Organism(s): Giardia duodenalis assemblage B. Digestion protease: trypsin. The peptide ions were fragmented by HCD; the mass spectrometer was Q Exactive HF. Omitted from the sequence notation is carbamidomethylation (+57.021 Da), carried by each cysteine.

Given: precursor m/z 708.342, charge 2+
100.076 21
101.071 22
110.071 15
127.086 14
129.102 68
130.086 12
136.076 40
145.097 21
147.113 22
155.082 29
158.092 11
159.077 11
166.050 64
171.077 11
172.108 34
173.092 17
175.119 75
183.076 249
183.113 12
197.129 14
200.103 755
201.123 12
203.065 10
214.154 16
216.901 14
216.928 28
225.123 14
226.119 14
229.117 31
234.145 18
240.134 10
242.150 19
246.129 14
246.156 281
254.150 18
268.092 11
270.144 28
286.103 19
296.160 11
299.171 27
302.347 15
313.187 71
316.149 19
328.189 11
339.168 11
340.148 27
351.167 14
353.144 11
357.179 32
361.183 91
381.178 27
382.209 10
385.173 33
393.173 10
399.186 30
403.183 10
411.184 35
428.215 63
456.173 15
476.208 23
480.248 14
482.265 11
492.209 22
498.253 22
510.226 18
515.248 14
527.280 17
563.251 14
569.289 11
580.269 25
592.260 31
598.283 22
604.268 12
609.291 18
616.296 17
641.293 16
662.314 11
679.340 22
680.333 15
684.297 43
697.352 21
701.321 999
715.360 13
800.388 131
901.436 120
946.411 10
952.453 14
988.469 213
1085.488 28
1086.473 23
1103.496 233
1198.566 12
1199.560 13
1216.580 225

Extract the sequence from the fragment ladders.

Taking the precursor at m/z 708.342 with its charge of 2+, we get a neutral mass of 1414.669 Da.

From a start of water plus a proton (19.018), the y ions read from the C-terminal end:
y1 175.119: +156.101 = R
y2 246.156: +71.037 = A
y3 361.183: +115.027 = D
y4 476.208: +115.025 = D
y5 604.268: +128.060 = Q
y6 701.321: +97.053 = P
y7 800.388: +99.067 = V
y8 901.436: +101.048 = T
y9 988.469: +87.033 = S
y10 1103.496: +115.027 = D
y11 1216.580: +113.084 = L/I
Interval from the last y ion to the full peptide (MH+): 199.10 = a gap that may be A + Q (this step gives no order)

Starting from a proton (1.007), the b series reads from the N-terminus:
b2 200.103: +199.096 = a gap that may be A + Q (this step gives no order)
b3 313.187: +113.084 = L/I
b4 428.215: +115.028 = D
b5 515.248: +87.033 = S
b6 616.296: +101.048 = T
b7 715.360: +99.064 = V

These steps get as far as {199.096}LDSTVPQDDAR, leaving the gaps open. Read L as L or I.

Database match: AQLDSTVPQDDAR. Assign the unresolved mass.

199.096 Da is AQ, whose residues add up to 199.096.
Total: 1414.669 Da calculated, 1414.669 Da from the precursor.

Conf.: very strong, 99%
Fragment assignments: 101.071 is immonium Q; 158.092 is y1-NH3; 172.108 is a2; 175.119 is y1; 183.076 is b2-NH3; 183.113 is TV-H2O internal; 197.129 is VP internal; 200.103 is b2; 201.123 is TV internal; 203.065 is DS internal; 214.154 is QL-CO internal; 226.119 is PQ internal; 229.117 is LD internal; 242.150 is QL internal; 246.156 is y2; 296.160 is b3-NH3; 313.187 is b3; 316.149 is LDS internal; 351.167 is y6^2+; 357.179 is QLD internal; 361.183 is y3; 403.183 is DSTV internal; 411.184 is b4-NH3; 428.215 is b4; 456.173 is PQDD internal; 476.208 is y4; 515.248 is b5; 598.283 is b6-H2O; 604.268 is y5; 616.296 is b6; 684.297 is y6-NH3; 697.352 is b7-H2O; 701.321 is y6; 715.360 is b7; 800.388 is y7; 901.436 is y8; 988.469 is y9; 1085.488 is y10-H2O; 1086.473 is y10-NH3; 1103.496 is y10; 1198.566 is y11-H2O; 1199.560 is y11-NH3; 1216.580 is y11